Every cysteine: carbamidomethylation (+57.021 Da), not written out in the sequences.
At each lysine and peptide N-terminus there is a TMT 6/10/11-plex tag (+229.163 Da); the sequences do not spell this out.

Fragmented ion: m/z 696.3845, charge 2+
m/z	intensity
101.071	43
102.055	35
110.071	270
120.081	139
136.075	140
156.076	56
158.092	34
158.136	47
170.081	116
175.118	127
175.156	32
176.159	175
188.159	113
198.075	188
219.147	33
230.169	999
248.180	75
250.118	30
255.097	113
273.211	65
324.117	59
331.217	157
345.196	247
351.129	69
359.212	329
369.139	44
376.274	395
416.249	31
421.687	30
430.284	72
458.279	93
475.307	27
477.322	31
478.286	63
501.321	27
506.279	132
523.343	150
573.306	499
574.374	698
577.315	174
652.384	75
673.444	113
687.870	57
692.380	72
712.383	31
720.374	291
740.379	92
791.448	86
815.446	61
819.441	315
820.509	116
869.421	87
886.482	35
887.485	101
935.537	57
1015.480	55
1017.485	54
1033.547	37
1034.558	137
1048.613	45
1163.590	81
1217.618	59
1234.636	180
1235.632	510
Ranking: {"EFAYEFK": "confident, 99%"}
Modified residues: only the fixed ones | Precursor error: +0.4 ppm | Intensity explained: 36% | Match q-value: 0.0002 | From protein: (S)-coclaurine-N-methyltransferase (NEMVEDRAFT_v1g237881, A7RFL5) | Residues: 225-231 | Protein's organism: Nematostella vectensis | Precursor neutral mass: 1390.754 Da
Peak annotations: 230.169 (whole tag) | 376.274 (y1) | 359.212 (b1) | 577.315 (b3) | 331.217 (a1) | 523.343 (y2) | 136.075 (imm Y) | 120.081 (imm F) | 506.279 (b2) | 740.379 (b4) | 869.421 (b5) | 652.384 (y3) | 478.286 (a2) | 815.446 (y4) | 687.870 (p-NH3^2+) | 1033.547 (y6) | 886.482 (y5) | 102.055 (imm E) | 712.383 (a4)

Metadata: Sample from Nematostella vectensis. Sample details: material: decellularized mesoglea (extracellular matrix). Cleavage enzyme: trypsin. MS instrument: Q Exactive.